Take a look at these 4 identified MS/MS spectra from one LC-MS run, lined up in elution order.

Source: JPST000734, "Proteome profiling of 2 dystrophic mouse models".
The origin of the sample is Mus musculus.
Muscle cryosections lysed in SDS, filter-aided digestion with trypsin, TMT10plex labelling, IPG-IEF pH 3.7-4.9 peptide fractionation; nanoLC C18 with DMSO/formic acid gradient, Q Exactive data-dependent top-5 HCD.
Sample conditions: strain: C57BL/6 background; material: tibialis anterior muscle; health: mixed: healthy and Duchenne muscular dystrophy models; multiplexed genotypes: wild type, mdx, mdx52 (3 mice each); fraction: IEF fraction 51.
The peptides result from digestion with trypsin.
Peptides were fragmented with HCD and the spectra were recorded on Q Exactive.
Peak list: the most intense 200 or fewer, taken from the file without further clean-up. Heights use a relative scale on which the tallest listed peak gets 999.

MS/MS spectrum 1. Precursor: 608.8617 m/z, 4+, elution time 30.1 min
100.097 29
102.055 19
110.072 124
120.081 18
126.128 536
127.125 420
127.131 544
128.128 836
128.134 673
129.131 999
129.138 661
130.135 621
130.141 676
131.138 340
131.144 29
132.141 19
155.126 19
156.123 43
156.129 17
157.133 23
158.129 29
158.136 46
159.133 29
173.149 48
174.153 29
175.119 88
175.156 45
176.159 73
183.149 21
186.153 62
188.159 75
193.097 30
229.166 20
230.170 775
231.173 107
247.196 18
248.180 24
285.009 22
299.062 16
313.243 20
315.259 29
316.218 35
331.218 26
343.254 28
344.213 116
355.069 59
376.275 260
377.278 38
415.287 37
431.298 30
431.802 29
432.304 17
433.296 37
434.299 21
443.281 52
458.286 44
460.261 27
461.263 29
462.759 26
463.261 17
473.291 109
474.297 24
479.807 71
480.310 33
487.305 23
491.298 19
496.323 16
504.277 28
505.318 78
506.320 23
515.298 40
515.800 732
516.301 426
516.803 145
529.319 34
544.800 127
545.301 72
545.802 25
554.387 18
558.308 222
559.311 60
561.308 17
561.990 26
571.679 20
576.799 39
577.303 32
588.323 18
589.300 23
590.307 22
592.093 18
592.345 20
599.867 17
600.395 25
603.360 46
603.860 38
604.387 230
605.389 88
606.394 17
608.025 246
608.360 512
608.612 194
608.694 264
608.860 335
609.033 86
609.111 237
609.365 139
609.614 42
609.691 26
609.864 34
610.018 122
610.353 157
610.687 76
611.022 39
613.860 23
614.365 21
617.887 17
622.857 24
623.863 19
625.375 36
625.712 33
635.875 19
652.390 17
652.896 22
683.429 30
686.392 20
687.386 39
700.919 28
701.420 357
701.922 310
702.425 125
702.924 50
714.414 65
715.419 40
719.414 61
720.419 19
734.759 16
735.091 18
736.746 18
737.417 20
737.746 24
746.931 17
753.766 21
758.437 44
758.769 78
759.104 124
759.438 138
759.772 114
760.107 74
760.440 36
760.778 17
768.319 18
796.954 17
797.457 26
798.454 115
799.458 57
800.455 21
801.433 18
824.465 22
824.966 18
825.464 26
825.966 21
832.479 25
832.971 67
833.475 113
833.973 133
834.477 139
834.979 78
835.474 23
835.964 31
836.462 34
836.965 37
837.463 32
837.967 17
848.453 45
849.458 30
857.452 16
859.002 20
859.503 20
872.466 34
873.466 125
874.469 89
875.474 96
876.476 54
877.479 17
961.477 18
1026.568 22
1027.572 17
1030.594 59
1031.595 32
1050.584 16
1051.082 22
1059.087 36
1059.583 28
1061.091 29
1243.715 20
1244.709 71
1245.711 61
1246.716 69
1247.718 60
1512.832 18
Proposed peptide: [TMT6plex]-NVDK[TMT6plex]DPVK[TMT6plex]EDVEK[TMT6plex] isolated at M+1
Chance of being right: 0.99
Modifications: a TMT 6/10/11-plex tag on the N-terminus, a TMT 6/10/11-plex tag on K4, a TMT 6/10/11-plex tag on K8 and a TMT 6/10/11-plex tag on K13
Formula: C96[13C]16H187N21[15N]4O33
Calculated monoisotopic mass: 2430.4141 Da
Intensity explained: 65%
Explained peaks: reporter (129.131) | reporter (128.128) | intact tag (230.170) | b5 2+ (515.800) | reporter (130.141) | reporter (128.134) | reporter (129.138) | reporter (130.135) | reporter (127.131) | reporter (126.128) | b5 2+ M+1 (516.301) | reporter (127.125) | y8 2+ (701.420) | reporter (131.138) | parent 4+ M+1 (608.860) | y8 2+ M+1 (701.922) | y1 (376.275) | parent 4+ M+2 (609.111) | y3 (604.387) | b3 (558.308) | parent 4+ (608.612) | b5 2+ M+2 (516.803) | parent 4+ M+3 (609.365) | y8 2+ M+2 (702.425) | b1 (344.213) | internal-PVK[TMT6plex]ED (798.454) | intact tag M+1 (231.173) | y3 M+1 (605.389) | y2 (505.318) | y4 (719.414) | b3 M+1 (559.311) | b5 (1030.594) | internal-PVK[TMT6plex]ED M+1 (799.458) | b2 (443.281) | y8 2+ M+3 (702.924) | y6 2+ (603.360) | y5 (848.453) | b4 2+ (458.286) | internal-VDK[TMT6plex]D (687.386) | y6 2+ M+1 (603.860) | y1 M+1 (377.278) | a2 (415.287) | y10 3+ (625.375) | a1 (316.218) | y10 3+ M+1 (625.712) | b5 M+1 (1031.595) | y5 M+1 (849.458) | internal-PVK[TMT6plex]E (683.429) | reporter (131.144) | y2 M+1 (506.320) | b7 2+ (613.860) | y2-H2O (487.305) | y7 2+ (652.896) | internal-PVK[TMT6plex]ED M+2 (800.455) | b7 2+ M+1 (614.365) | b9 3+ (571.679) | Imm-E (102.055) | reporter M+1 (132.141) | y4 M+1 (720.419) | internal-PVK[TMT6plex] (554.387) | internal-DK[TMT6plex]D (588.323) | y3 M+2 (606.394)

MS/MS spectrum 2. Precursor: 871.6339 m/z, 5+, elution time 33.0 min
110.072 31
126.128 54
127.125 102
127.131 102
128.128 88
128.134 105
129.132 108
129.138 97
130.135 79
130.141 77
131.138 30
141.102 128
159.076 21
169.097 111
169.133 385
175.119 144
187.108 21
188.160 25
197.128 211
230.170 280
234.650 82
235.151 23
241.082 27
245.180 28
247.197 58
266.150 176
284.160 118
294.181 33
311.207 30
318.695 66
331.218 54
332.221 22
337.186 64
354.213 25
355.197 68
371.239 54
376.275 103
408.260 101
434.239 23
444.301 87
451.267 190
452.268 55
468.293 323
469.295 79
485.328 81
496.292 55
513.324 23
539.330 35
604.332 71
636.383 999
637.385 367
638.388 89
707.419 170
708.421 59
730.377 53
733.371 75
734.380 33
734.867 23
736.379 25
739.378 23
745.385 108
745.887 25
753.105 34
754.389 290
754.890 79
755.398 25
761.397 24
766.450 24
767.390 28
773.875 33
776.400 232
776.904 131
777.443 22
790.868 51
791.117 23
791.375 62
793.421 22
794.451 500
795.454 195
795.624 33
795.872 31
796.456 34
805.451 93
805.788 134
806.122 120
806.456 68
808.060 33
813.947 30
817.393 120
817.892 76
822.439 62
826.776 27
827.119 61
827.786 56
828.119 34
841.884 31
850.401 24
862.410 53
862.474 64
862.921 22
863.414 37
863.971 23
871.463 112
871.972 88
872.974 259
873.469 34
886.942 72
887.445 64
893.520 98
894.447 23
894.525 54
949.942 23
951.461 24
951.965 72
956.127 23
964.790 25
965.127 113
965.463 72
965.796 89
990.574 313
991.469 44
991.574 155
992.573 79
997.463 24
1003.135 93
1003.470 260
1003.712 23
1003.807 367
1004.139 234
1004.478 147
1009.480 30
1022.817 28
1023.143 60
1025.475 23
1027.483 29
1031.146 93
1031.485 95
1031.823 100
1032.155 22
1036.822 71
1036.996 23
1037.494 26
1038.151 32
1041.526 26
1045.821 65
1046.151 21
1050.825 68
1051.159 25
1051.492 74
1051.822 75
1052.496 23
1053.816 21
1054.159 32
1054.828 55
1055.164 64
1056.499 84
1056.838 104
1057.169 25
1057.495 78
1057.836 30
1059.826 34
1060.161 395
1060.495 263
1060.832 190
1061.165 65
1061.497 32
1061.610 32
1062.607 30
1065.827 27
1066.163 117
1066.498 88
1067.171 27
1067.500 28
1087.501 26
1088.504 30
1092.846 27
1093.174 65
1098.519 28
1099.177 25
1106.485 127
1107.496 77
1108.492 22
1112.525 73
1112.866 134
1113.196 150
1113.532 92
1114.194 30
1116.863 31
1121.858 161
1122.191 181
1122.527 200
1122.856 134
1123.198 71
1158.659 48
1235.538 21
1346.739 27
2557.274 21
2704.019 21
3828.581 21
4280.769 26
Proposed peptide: [TMT6plex]-TLC[Carbamidomethyl]EEEDEGHIRPQQAAARPSSAEDTSPAPVSAPAPPVR isolated at M+1
Chance of being right: 0.98
Modifications: a TMT 6/10/11-plex tag on the N-terminus and carbamidomethylation on C3
Formula: C180[13C]4H295N54[15N]O65S
Calculated monoisotopic mass: 4352.1294 Da
Intensity explained: 57%
Explained peaks: y6 (636.383) | y8 (794.451) | internal-PV-CO (169.133) | y6 M+1 (637.385) | b25 3+ M+2 (1003.807) | y4 (468.293) | y10 (990.574) | intact tag (230.170) | b25 3+ M+1 (1003.470) | b25 3+ M+3 (1004.139) | internal-PV (197.128) | b29 3+ M+2 (1122.527) | y8 M+1 (795.454) | y4-NH3 (451.267) | b29 3+ M+1 (1122.191) | internal-PAP (266.150) | y7 (707.419) | b29 3+ (1121.858) | y10 M+1 (991.574) | y1 (175.119) | b29 3+ M+3 (1122.856) | internal-PA-CO (141.102) | b7 (1106.485) | internal-PVS (284.160) | b27 3+ M+1 (1066.163) | b24 3+ M+1 (965.127) | internal-PA (169.097) | reporter (129.132) | reporter (128.134) | reporter (127.131) | reporter (127.125) | y9 (893.520) | reporter (129.138) | b25 3+ (1003.135) | y6 M+2 (638.388) | b24 3+ M+3 (965.796) | reporter (128.128) | b27 3+ M+2 (1066.498) | b2 (444.301) | y4 2+ (234.650) | reporter (130.135) | y4 M+1 (469.295) | y10 M+2 (992.573) | reporter (130.141) | b7 M+1 (1107.496) | b4 (733.371) | b24 3+ M+2 (965.463) | b3 (604.332) | b26 3+ (1036.822) | internal-APVS (355.197) | y6 2+ (318.695) | internal-APAP (337.186) | y7 M+1 (708.421) | y4-NH3 M+1 (452.268) | y3 (371.239) | y9 M+1 (894.525) | b1 (331.218) | reporter (126.128) | b5 (862.410) | y12 (1158.659) | b5 M+1 (863.414) | y5 (539.330) | y8 M+2 (796.456) | internal-PPV (294.181) | b4 M+1 (734.380) | y11 (1061.610) | Imm-H (110.072) | reporter (131.138) | y11 M+1 (1062.607) | b27 3+ (1065.827) | y14 (1346.739) | b24 3+ (964.790) | y7 2+ (354.213) | y4 2+ M+1 (235.151) | b7 M+2 (1108.492) | b1 M+1 (332.221) | b8 (1235.538) | internal-VS (187.108) | internal-SA (159.076)

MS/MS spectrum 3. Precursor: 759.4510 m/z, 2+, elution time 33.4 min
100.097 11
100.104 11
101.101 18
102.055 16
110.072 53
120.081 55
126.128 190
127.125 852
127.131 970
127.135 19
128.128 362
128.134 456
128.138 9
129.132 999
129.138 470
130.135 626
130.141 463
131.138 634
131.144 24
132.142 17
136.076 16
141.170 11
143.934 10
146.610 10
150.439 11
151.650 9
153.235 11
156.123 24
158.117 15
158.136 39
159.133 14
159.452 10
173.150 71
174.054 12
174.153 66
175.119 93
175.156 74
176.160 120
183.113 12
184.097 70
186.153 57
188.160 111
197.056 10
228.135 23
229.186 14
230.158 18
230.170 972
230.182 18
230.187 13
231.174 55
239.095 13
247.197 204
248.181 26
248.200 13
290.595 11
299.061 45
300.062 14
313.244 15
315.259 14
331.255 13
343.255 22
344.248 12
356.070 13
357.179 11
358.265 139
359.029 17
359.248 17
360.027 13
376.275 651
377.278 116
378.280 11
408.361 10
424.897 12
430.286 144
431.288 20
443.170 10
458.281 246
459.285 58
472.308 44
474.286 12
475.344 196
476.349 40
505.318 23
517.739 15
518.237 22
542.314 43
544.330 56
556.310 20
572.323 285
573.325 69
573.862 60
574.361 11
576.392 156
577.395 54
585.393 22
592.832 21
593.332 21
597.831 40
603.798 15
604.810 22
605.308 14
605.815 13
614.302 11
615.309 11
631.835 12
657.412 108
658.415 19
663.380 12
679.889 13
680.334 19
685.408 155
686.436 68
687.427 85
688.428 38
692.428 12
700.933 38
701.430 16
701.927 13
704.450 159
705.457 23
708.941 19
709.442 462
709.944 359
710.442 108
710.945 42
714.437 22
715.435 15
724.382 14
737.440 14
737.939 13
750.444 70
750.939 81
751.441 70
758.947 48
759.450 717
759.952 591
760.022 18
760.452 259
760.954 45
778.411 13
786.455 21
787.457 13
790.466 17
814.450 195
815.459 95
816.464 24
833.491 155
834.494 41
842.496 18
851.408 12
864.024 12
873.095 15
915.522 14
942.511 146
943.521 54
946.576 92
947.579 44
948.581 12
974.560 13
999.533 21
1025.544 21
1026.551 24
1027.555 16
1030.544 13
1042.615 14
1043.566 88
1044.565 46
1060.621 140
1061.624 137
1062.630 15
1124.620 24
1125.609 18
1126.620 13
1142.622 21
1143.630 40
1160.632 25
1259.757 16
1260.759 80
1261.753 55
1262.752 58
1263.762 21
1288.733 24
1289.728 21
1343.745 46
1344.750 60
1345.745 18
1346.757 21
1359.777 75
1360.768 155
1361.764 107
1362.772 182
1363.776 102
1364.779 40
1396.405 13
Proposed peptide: [TMT6plex]-K[Succinyl]NLEQTVK[TMT6plex]
Chance of being right: 0.90
Modifications: a TMT 6/10/11-plex tag on the N-terminus, succinylation on K1 and a TMT 6/10/11-plex tag on K8
Formula: C61[13C]8H118N14[15N]2O21
Calculated monoisotopic mass: 1516.8867 Da
Intensity explained: 74%
Explained peaks: reporter (129.132) | intact tag (230.170) | reporter (127.131) | reporter (127.125) | parent 2+ (759.450) | y1 (376.275) | reporter (131.138) | reporter (130.135) | parent 2+ M+1 (759.952) | reporter (129.138) | reporter (130.141) | reporter (128.134) | reporter (128.128) | b2 (572.323) | parent 2+ M+2 (760.452) | b1 (458.281) | y2 (475.344) | b4 (814.450) | reporter (126.128) | y4 (704.450) | y3 (576.392) | y5 (833.491) | b3 (685.408) | b5 (942.511) | a1 (430.286) | y7 (1060.621) | y1-H2O (358.265) | y7 M+1 (1061.624) | y1 M+1 (377.278) | a3 (657.412) | b4 M+1 (815.459) | y6 (946.576) | b6 (1043.566) | y4-NH3 (687.427) | parent-NH3 2+ (750.939) | parent-NH3 2+ M+1 (751.441) | parent-H2O 2+ (750.444) | b2 M+1 (573.325) | y4-H2O (686.436) | b1 M+1 (459.285) | a2 (544.330) | intact tag M+1 (231.174) | b5 M+1 (943.521) | y3 M+1 (577.395) | b6 M+1 (1044.565) | parent 2+ M+3 (760.954) | y6 M+1 (947.579) | y5 M+1 (834.494) | y2 M+1 (476.349) | y4-NH3 M+1 (688.428) | b6-H2O M+1 (1026.551) | b4 M+2 (816.464) | b7-H2O (1124.620) | reporter (131.144) | internal-NL (228.135) | y4 M+1 (705.457) | a4 (786.455) | b7 (1142.622) | b6-H2O (1025.544) | a1 M+1 (431.288) | reporter (127.135) | a3 M+1 (658.415) | reporter M+1 (132.142) | y1-NH3 (359.248) | Imm-E (102.055) | b6-H2O M+2 (1027.555) | y7 M+2 (1062.630) | y7-H2O (1042.615) | a4 M+1 (787.457) | y6 M+2 (948.581) | y1 M+2 (378.280) | internal-NLE (357.179) | reporter (128.138)

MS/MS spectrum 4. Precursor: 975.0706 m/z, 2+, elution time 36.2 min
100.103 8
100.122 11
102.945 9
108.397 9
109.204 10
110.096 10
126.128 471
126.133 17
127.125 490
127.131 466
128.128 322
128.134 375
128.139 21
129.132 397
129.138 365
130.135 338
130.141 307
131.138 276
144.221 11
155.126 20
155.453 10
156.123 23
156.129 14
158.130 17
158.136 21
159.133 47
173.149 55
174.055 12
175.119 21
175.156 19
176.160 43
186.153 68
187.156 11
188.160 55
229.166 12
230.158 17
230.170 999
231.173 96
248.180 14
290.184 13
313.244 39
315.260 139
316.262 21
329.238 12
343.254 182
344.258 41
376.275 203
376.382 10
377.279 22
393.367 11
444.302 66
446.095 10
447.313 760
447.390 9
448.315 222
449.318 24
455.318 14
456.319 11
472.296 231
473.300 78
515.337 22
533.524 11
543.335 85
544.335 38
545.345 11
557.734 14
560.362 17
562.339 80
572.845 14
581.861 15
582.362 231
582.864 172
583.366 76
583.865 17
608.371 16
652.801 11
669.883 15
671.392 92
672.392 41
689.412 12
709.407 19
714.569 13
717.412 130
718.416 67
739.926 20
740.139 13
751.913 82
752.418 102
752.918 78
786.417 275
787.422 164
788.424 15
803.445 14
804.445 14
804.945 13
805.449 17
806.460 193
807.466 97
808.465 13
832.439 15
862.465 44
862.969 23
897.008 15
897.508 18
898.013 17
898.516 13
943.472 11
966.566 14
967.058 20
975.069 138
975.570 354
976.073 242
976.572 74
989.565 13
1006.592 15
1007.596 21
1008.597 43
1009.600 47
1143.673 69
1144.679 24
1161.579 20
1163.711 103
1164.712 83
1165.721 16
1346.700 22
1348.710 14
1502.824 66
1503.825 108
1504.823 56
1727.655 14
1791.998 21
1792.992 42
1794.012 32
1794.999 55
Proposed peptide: [TMT6plex]-IEAQN[Deamidated]K[TMT6plex]PFDAK[TMT6plex]
Chance of being right: 0.99
Modifications: a TMT 6/10/11-plex tag on the N-terminus, deamidation on N5, a TMT 6/10/11-plex tag on K6 and a TMT 6/10/11-plex tag on K11
Formula: C80[13C]12H148N17[15N]3O25
Calculated monoisotopic mass: 1948.1238 Da
Intensity explained: 82%
Explained peaks: intact tag (230.170) | y2 (447.313) | reporter (127.125) | reporter (126.128) | reporter (127.131) | reporter (129.132) | reporter (128.134) | reporter (129.138) | reporter (130.135) | reporter (128.128) | reporter (130.141) | reporter (131.138) | b5 (786.417) | y6 2+ (582.362) | b2 (472.296) | y2 M+1 (448.315) | y1 (376.275) | y5 (806.460) | b1 (343.254) | y6 2+ M+1 (582.864) | b5 M+1 (787.422) | a1 (315.260) | parent 2+ (975.069) | internal-N[Deamidated]K[TMT6plex]PF (717.412) | b9 M+1 (1503.825) | y6 (1163.711) | b9 2+ M+1 (752.418) | y5 M+1 (807.466) | intact tag M+1 (231.173) | b4 (671.392) | b3 (543.335) | y6 M+1 (1164.712) | b9 2+ (751.913) | y3 (562.339) | b2 M+1 (473.300) | b9 2+ M+2 (752.918) | y6 2+ M+2 (583.366) | b6 (1143.673) | internal-N[Deamidated]K[TMT6plex]PF M+1 (718.416) | a2 (444.302) | b9 (1502.824) | b9 M+2 (1504.823) | b1 M+1 (344.258) | internal-AQN[Deamidated]K[TMT6plex] (672.392) | b3 M+1 (544.335) | y2 M+2 (449.318) | b6 M+1 (1144.679) | y1 M+1 (377.279) | a3 (515.337) | a1 M+1 (316.262) | reporter (128.139) | y4 (709.407) | reporter (126.133) | y6 2+ M+3 (583.865) | y6 M+2 (1165.721) | b5 M+2 (788.424) | internal-K[TMT6plex]P (455.318) | y5 M+2 (808.465)